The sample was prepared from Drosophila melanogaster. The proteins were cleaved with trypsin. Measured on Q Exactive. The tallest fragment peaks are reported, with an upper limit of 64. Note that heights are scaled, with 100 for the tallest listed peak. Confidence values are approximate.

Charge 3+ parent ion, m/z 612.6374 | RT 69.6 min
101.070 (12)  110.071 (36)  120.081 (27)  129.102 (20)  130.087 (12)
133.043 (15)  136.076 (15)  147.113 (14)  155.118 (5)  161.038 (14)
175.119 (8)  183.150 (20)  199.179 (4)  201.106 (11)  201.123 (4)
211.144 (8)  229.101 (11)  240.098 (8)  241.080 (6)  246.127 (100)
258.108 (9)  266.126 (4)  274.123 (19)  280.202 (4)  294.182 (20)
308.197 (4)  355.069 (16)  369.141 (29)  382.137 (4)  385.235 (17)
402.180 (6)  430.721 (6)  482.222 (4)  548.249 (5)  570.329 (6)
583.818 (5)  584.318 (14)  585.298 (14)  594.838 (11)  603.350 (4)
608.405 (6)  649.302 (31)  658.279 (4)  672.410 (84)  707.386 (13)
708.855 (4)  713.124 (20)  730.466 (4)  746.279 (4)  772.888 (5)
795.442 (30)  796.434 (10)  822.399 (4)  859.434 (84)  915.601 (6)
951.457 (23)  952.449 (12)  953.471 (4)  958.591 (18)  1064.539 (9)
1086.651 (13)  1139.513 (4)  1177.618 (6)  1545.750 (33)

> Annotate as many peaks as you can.
immonium Q = 101.070, immonium H = 110.071, immonium F = 120.081, y1-H2O = 129.102, y1-NH3 = 130.087, a1 = 133.043, immonium Y = 136.076, y1 = 147.113, a2 = 246.127, b2 = 274.123, y2 = 294.182, int(EDH) = 382.137, b3 = 402.180, y4 = 570.329, y5 = 707.386, y11-H2O++ = 708.855, y12-H2O++ = 772.888, y7 = 951.457, y8 = 1064.539, y9 = 1177.618, y12-NH3 = 1545.750

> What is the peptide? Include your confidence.
C(cam)IQEQLIEDHYLFK
Confidence in the match: secure, 99%

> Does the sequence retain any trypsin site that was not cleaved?
There are none.

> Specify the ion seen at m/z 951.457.
Ion: y7. m/z: 951.457. Corresponds to the last 7 residues (EDHYLFK), charge 1+.

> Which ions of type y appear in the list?
y1, y2, y4, y5, y7, y8 and y9.

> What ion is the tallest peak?
That's a2 at m/z 246.127, in other words the first 2 residues (CI), charge 1+, minus CO.